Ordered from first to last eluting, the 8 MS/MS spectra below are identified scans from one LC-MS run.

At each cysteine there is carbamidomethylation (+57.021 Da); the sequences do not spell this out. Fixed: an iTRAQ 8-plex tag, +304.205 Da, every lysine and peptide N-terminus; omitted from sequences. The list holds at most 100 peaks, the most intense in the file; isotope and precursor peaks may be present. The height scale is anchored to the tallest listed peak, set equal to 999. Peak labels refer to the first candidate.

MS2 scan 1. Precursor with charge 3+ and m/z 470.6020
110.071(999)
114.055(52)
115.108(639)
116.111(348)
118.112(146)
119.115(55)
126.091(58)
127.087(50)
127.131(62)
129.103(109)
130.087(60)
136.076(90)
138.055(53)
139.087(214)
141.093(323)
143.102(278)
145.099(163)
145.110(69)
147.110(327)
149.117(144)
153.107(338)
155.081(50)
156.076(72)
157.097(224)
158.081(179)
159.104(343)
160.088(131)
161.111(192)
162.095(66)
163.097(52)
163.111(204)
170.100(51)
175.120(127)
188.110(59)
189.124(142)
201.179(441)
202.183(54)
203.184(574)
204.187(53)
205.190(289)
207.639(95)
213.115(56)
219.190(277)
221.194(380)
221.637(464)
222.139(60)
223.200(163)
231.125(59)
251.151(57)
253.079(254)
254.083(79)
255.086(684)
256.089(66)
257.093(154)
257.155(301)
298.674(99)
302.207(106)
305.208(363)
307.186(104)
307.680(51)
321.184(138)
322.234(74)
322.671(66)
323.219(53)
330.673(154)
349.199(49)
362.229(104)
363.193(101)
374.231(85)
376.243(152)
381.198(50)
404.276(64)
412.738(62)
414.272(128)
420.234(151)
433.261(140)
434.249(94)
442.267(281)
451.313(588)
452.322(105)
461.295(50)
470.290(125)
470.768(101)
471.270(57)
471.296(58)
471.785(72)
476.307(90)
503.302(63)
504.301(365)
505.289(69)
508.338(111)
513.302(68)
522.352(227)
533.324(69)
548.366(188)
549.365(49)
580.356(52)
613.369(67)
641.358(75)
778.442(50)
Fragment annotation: 451.313 y1, 522.352 y2, 442.267 b1, 221.637 b1++, 513.302 b2, 257.155 b2++, 330.673 b3++, 414.272 a1, 110.071 immonium H, 305.208 cleaved tag, 115.108 tag reporter, 116.111 tag reporter, 118.112 tag reporter, 119.115 tag reporter, 222.139 b1++ isotope
Peptide: HAM(ox)EVAK
Certainty: 0.95
Also possible: none in contention
Modifications: oxidation on M3
Precursor error: -8.2 ppm
Explained intensity: 29%
Order not shown by the fragments: E4-V5

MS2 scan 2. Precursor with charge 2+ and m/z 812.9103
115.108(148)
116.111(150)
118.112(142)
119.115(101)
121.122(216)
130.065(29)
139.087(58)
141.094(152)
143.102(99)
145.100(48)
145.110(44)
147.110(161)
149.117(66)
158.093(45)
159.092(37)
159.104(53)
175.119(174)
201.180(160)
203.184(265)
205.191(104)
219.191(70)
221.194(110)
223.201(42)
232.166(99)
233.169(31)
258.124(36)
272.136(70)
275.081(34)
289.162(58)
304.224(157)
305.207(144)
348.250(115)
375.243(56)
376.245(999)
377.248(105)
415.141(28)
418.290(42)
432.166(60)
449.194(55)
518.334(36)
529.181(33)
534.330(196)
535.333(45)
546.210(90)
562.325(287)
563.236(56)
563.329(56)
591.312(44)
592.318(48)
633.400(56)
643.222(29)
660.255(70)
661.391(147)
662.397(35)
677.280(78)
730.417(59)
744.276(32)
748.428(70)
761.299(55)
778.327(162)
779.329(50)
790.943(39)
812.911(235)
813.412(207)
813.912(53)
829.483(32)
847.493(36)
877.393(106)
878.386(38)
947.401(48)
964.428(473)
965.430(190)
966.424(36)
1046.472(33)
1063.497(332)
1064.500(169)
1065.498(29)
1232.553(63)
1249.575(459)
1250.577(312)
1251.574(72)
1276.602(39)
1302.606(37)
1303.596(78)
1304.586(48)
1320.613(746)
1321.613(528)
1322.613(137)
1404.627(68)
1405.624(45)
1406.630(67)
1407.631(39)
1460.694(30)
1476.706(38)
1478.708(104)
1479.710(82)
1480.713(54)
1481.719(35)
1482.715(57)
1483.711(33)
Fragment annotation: 175.119 y1, 289.162 y2, 449.194 y3, 563.236 y4, 677.280 y5, 778.327 y6, 877.393 y7, 964.428 y8, 1063.497 y9, 1249.575 y10, 562.325 b2, 661.391 b3, 748.428 b4, 847.493 b5, 158.093 y1-NH3, 272.136 y2-NH3, 432.166 y3-NH3, 546.210 y4-NH3, 660.255 y5-NH3, 761.299 y6-NH3, 947.401 y8-NH3, 1046.472 y9-NH3, 1232.553 y10-NH3, 730.417 b4-H2O, 829.483 b5-H2O, 534.330 a2, 633.400 a3, 812.911 p++, 275.081 internal NC, 159.092 immonium W, 115.108 tag reporter, 116.111 tag reporter, 118.112 tag reporter, 119.115 tag reporter, 121.122 tag reporter, 535.333 a2 isotope, 563.329 b2 isotope, 662.397 b3 isotope, 779.329 y6 isotope, 813.412 p++ isotope, 813.912 p++ 2nd isotope, 965.430 y8 isotope, 966.424 y8 2nd isotope, 1064.500 y9 isotope, 1065.498 y9 2nd isotope, 1250.577 y10 isotope, 1251.574 y10 2nd isotope
Peptide: AWVSVTNNCNR
Certainty: 0.99
Also possible: none in contention
Modifications: only the fixed ones
Precursor error: -2.1 ppm
Explained intensity: 49%
Order not shown by the fragments: none

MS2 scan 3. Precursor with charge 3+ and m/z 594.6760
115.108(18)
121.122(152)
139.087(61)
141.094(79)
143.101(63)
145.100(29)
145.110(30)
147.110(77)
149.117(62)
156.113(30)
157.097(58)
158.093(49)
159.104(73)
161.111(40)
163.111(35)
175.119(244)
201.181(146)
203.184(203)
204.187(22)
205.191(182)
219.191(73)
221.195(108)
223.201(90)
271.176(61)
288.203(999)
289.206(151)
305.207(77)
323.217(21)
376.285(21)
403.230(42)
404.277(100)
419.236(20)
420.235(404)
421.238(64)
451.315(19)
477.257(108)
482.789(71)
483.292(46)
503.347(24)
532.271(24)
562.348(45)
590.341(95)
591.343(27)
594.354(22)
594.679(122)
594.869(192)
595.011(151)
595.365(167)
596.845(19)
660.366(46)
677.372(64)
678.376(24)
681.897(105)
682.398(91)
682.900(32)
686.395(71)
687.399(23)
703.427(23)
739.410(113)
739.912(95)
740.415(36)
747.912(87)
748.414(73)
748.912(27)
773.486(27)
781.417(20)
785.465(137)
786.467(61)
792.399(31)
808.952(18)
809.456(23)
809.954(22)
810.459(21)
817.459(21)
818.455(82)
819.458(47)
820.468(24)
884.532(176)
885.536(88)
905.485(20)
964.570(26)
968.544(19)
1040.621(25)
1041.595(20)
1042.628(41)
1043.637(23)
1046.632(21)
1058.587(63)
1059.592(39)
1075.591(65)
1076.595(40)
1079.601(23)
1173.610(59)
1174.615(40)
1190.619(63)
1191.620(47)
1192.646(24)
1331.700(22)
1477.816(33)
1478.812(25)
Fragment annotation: 175.119 y1, 288.203 y2, 403.230 y3, 532.271 y4, 964.570 y5, 482.789 y5++, 1079.601 y6, 596.845 y7++, 681.897 y9++, 420.235 b1, 477.257 b2, 590.341 b3, 703.427 b4, 818.455 b5, 747.912 b8++, 158.093 y1-NH3, 271.176 y2-NH3, 562.348 a3, 594.679 p+++, 677.372 internal DKE, 792.399 internal DKED, 115.108 tag reporter, 121.122 tag reporter, 289.206 y2 isotope, 421.238 b1 isotope, 483.292 y5++ isotope, 591.343 b3 isotope, 595.011 p+++ isotope, 678.376 internal DKE isotope, 682.398 y9++ isotope, 682.900 y9++ 2nd isotope, 748.414 b8++ isotope, 748.912 b8++ 2nd isotope, 819.458 b5 isotope, 820.468 b5 2nd isotope
Peptide: DGIIDKEDLR
Certainty: 0.99
Also possible: none in contention
Modifications: only the fixed ones
Precursor error: -4.6 ppm
Explained intensity: 49%
Order not shown by the fragments: none

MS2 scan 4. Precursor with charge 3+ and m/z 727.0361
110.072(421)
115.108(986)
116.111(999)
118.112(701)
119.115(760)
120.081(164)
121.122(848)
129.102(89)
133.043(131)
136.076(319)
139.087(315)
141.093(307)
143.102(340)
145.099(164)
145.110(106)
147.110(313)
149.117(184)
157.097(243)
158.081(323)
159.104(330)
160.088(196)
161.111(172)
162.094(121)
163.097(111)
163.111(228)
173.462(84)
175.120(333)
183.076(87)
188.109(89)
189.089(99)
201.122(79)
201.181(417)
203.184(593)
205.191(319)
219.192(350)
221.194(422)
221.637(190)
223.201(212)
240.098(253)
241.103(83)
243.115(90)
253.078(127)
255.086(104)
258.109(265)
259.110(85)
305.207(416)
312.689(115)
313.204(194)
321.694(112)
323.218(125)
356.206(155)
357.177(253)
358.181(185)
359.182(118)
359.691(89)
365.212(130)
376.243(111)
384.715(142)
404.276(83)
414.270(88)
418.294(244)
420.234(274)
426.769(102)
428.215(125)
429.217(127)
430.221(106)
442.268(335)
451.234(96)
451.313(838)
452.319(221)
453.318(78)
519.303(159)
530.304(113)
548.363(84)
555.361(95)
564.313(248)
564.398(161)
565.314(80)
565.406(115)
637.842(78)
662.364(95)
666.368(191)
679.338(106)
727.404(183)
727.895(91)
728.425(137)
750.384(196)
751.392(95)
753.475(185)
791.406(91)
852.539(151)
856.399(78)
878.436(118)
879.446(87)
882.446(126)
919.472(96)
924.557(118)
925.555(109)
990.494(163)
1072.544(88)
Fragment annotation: 175.120 y1, 451.234 y3, 564.313 y4, 679.338 y5, 750.384 y6, 878.436 y7, 442.268 b1, 221.637 b1++, 555.361 b2, 321.694 b3++, 365.212 b4++, 312.689 b3-H2O++, 356.206 b4-H2O++, 414.270 a1, 110.072 immonium H, 115.108 tag reporter, 116.111 tag reporter, 118.112 tag reporter, 119.115 tag reporter, 121.122 tag reporter, 565.314 y4 isotope, 751.392 y6 isotope, 879.446 y7 isotope
Peptide: HLSSLTDNEQADIFER
Certainty: 0.99
Also possible: none in contention
Modifications: only the fixed ones
Precursor error: +0.2 ppm
Explained intensity: 34%
Order not shown by the fragments: L5-E9, F14-E15

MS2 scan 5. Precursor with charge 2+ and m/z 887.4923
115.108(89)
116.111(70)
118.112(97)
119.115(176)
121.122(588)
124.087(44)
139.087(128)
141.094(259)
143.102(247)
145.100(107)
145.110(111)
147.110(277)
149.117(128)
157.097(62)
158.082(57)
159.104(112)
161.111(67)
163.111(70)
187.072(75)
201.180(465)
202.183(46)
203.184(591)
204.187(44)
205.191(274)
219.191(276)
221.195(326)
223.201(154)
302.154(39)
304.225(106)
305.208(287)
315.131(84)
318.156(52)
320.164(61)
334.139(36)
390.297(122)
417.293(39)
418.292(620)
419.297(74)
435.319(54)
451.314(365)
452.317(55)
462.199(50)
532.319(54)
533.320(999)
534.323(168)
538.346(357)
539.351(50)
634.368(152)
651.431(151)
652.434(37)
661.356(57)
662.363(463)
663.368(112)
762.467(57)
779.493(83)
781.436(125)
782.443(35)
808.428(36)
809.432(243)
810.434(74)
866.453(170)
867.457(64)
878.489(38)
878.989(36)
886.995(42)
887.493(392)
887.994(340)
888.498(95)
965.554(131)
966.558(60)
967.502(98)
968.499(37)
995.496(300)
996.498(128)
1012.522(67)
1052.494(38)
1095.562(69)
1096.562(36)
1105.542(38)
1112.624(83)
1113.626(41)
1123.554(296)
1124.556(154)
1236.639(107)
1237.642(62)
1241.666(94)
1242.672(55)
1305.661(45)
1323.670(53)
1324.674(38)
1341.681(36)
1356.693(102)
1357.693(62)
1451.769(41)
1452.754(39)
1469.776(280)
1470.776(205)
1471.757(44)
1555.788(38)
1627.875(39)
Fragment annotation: 451.314 y1, 538.346 y2, 651.431 y3, 779.493 y4, 965.554 y6, 1112.624 y7, 1241.666 y8, 1356.693 y9, 418.292 b1, 533.320 b2, 662.363 b3, 809.432 b4, 866.453 b5, 995.496 b6, 1123.554 b7, 1236.639 b8, 1323.670 b9, 762.467 y4-NH3, 1105.542 b7-H2O, 1305.661 b9-H2O, 390.297 a1, 634.368 a3, 781.436 a4, 967.502 a6, 1095.562 a7, 878.489 p-H2O++, 887.493 p++, 187.072 internal GE, 315.131 internal GEQ, 334.139 internal EFG, 462.199 internal FGEQ, 115.108 tag reporter, 116.111 tag reporter, 118.112 tag reporter, 119.115 tag reporter, 121.122 tag reporter, 419.297 b1 isotope, 452.317 y1 isotope, 534.323 b2 isotope, 539.351 y2 isotope, 652.434 y3 isotope, 663.368 b3 isotope, 782.443 a4 isotope, 810.434 b4 isotope, 867.457 b5 isotope, 878.989 p-H2O++ isotope, 887.994 p++ isotope, 888.498 p++ 2nd isotope, 966.558 y6 isotope, 968.499 a6 isotope, 996.498 b6 isotope, 1096.562 a7 isotope, 1113.626 y7 isotope, 1124.556 b7 isotope, 1237.642 b8 isotope, 1242.672 y8 isotope, 1324.674 b9 isotope, 1357.693 y9 isotope
Peptide: LDEFGEQLSK
Certainty: 0.99
Also possible: none in contention
Modifications: only the fixed ones
Precursor error: -3.9 ppm
Explained intensity: 62%
Order not shown by the fragments: none

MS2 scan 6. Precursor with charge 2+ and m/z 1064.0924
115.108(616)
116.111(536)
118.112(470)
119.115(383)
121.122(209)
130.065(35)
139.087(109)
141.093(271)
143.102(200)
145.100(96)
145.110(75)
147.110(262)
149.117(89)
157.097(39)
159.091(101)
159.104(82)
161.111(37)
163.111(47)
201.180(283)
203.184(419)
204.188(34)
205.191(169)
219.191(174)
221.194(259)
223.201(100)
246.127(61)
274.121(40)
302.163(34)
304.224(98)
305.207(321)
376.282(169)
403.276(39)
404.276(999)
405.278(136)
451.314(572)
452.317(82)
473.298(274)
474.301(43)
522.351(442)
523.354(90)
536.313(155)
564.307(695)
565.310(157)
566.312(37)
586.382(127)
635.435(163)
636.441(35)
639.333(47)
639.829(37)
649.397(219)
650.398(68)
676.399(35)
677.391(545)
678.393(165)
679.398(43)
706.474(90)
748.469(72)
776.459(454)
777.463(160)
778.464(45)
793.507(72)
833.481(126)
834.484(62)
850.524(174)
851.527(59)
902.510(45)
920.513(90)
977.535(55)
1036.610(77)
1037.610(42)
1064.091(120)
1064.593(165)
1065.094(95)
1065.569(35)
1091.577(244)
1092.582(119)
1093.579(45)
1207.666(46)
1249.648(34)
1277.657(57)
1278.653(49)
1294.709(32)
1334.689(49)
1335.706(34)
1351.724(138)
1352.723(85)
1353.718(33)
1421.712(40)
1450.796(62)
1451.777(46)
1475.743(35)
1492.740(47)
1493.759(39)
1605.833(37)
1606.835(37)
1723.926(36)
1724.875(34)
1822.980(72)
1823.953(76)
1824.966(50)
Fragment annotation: 451.314 y1, 522.351 y2, 635.435 y3, 706.474 y4, 793.507 y5, 850.524 y6, 1036.610 y7, 1207.666 y9, 1294.709 y10, 1351.724 y11, 1450.796 y12, 1723.926 y14, 404.276 b1, 564.307 b2, 677.391 b3, 776.459 b4, 833.481 b5, 920.513 b6, 977.535 b7, 1091.577 b8, 1277.657 b9, 1334.689 b10, 1421.712 b11, 1492.740 b12, 1605.833 b13, 639.333 y10-NH3++, 902.510 b6-H2O, 1475.743 b12-NH3, 376.282 a1, 536.313 a2, 649.397 a3, 748.469 a4, 1064.091 p++, 157.097 internal VG, 246.127 internal CI-CO, 274.121 internal CI, 159.091 immonium W, 115.108 tag reporter, 116.111 tag reporter, 118.112 tag reporter, 119.115 tag reporter, 121.122 tag reporter, 405.278 b1 isotope, 452.317 y1 isotope, 523.354 y2 isotope, 565.310 b2 isotope, 566.312 b2 2nd isotope, 636.441 y3 isotope, 639.829 y10-NH3++ isotope, 650.398 a3 isotope, 678.393 b3 isotope, 679.398 b3 2nd isotope, 777.463 b4 isotope, 778.464 b4 2nd isotope, 834.484 b5 isotope, 851.527 y6 isotope, 1037.610 y7 isotope, 1064.593 p++ isotope, 1065.094 p++ 2nd isotope, 1092.582 b8 isotope, 1093.579 b8 2nd isotope, 1278.653 b9 isotope, 1352.723 y11 isotope, 1353.718 y11 2nd isotope, 1606.835 b13 isotope
Peptide: VCIVGSGNWGSAIAK
Certainty: 0.99
Also possible: none in contention
Modifications: only the fixed ones
Precursor error: -3.1 ppm
Explained intensity: 72%
Order not shown by the fragments: none

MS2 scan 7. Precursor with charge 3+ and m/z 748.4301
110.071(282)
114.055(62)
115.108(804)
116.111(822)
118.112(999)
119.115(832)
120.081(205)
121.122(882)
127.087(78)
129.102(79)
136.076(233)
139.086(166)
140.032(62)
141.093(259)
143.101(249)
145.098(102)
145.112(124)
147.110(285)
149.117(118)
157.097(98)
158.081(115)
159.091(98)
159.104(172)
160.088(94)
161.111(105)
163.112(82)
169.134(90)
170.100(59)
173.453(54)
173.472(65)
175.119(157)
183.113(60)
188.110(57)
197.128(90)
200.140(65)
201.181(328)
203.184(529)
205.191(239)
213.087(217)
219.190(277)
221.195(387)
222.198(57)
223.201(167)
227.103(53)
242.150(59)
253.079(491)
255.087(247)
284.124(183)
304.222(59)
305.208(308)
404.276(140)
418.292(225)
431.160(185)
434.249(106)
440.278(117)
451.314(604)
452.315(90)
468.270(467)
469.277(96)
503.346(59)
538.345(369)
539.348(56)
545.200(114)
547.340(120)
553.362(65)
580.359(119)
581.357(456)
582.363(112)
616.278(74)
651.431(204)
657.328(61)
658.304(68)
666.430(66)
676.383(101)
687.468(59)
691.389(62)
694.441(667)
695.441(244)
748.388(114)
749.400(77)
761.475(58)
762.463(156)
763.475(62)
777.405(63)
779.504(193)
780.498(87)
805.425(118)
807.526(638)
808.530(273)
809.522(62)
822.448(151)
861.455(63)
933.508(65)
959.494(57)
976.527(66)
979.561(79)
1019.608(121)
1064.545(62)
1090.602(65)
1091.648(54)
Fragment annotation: 451.314 y1, 538.345 y2, 651.431 y3, 779.504 y4, 468.270 b1, 581.357 b2, 694.441 b3, 807.526 b4, 1019.608 b6, 761.475 y4-H2O, 762.463 y4-NH3, 440.278 a1, 553.362 a2, 284.124 internal PDA, 431.160 internal PDAM(ox), 469.277 internal NIQL, 545.200 internal PDAM(ox)N, 136.076 immonium Y, 115.108 tag reporter, 116.111 tag reporter, 118.112 tag reporter, 119.115 tag reporter, 121.122 tag reporter, 452.315 y1 isotope, 539.348 y2 isotope, 582.363 b2 isotope, 695.441 b3 isotope, 808.530 b4 isotope
Peptide: YILLPDAM(ox)NIQLSK
Certainty: 0.99
Also possible: none in contention
Modifications: oxidation on M8
Precursor error: -7.7 ppm
Explained intensity: 52%
Order not shown by the fragments: P5-D6, A7-I10

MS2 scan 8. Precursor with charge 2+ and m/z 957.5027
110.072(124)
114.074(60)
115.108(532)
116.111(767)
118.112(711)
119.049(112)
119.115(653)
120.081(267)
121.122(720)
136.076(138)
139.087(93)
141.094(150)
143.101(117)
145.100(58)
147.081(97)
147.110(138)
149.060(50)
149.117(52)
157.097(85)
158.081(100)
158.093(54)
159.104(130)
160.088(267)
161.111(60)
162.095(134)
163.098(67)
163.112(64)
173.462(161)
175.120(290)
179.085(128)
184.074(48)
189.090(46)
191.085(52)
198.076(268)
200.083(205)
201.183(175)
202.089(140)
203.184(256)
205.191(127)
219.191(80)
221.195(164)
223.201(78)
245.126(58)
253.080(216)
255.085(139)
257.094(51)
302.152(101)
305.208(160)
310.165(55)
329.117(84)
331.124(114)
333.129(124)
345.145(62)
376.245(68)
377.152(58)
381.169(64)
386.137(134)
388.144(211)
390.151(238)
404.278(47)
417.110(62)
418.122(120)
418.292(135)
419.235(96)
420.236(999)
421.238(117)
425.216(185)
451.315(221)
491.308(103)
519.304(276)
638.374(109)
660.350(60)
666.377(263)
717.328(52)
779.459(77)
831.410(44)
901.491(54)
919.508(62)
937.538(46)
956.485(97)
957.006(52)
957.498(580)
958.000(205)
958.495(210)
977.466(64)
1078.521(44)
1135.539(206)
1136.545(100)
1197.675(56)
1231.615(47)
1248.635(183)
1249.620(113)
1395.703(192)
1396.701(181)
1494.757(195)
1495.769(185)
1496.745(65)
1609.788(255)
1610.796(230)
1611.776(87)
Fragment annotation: 175.120 y1, 425.216 y3, 717.328 y5, 977.466 y7, 1078.521 y8, 1135.539 y9, 1248.635 y10, 1395.703 y11, 1494.757 y12, 420.236 b1, 519.304 b2, 666.377 b3, 779.459 b4, 937.538 b6, 1197.675 b8, 158.093 y1-NH3, 245.126 y2-NH3, 1231.615 y10-NH3, 919.508 b6-H2O, 491.308 a2, 638.374 a3, 957.498 p++, 136.076 immonium Y, 115.108 tag reporter, 116.111 tag reporter, 118.112 tag reporter, 119.115 tag reporter, 121.122 tag reporter, 421.238 b1 isotope, 958.000 p++ isotope, 958.495 p++ 2nd isotope, 1136.545 y9 isotope, 1396.701 y11 isotope, 1495.769 y12 isotope
Peptide: DVFLGTFLYEYSR
Certainty: 0.99
Also possible: none in contention
Modifications: only the fixed ones
Precursor error: +1.6 ppm
Explained intensity: 53%
Taxon: Sus scrofa
Order not shown by the fragments: F7-L8, Y9-E10, Y11-S12

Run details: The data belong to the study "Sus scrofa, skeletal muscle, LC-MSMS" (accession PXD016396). Source organism: Sus scrofa domesticus. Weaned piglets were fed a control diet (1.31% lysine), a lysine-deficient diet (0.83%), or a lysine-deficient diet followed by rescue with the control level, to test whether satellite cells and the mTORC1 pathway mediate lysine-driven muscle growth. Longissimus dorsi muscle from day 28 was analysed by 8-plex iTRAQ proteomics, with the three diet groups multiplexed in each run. Conditions of this sample: run type: fraction series; strain: Duroc x Landrace x Large White crossbred; material: longissimus dorsi skeletal muscle; multiplexed diets: control (1.31% lysine), lysine deficiency (0.83% lysine), lysine rescue, pooled reference; fraction: 10. Digestion was done with trypsin. Acquired on Orbitrap Fusion with HCD.